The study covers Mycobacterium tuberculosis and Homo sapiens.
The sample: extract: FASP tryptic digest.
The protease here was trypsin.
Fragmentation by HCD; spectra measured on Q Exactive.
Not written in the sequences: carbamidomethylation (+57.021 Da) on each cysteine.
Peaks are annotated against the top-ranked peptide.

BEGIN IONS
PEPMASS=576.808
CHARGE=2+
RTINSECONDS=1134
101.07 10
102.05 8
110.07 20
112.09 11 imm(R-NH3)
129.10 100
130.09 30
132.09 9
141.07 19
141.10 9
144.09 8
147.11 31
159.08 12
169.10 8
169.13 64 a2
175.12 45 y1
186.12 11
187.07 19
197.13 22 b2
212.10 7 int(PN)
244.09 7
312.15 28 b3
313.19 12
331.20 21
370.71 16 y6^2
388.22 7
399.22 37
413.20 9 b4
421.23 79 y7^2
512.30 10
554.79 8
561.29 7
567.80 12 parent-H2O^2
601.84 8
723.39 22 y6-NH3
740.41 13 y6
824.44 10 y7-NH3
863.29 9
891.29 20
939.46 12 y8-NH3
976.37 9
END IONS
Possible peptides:
1) PVDTPNPTRR (prob. 80%)
Precursor neutral mass: 1151.601 Da